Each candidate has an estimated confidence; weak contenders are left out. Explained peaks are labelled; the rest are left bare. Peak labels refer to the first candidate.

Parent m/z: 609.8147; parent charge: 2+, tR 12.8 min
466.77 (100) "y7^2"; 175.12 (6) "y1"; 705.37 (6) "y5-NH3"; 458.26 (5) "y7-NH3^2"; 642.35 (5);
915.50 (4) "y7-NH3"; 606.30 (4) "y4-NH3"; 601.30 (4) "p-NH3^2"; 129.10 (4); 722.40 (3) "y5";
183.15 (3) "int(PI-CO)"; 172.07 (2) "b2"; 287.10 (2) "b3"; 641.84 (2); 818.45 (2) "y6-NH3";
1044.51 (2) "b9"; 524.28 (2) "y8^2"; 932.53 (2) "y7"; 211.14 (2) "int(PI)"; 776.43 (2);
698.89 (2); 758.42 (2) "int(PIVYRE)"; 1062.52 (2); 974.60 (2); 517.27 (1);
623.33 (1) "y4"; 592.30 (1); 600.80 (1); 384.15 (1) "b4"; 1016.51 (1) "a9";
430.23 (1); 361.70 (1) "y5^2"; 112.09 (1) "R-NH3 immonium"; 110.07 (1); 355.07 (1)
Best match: GNDPIVYRER [99%]
Mods: none; Formula: C52H83N17O17; Calculated monoisotopic mass: 1217.6153 Da; Mass error: -0.4 ppm; Cleavages seen: 6 of 9; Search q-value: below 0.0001; From protein: Glutamine amidotransferase class-II (Amuc_0458, B2UNI4); Protein positions: 330-339; Species: Akkermansia muciniphila

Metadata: The analysed material came from Akkermansia muciniphila ATCC BAA-835. Experimental condition: strain: MucT (ATCC BAA-835); material: cells; medium: basal medium; treatment: vehicle control; time: 12 h. The sample was digested using trypsin. Fragmentation: HCD; instrument: Orbitrap Exploris 480.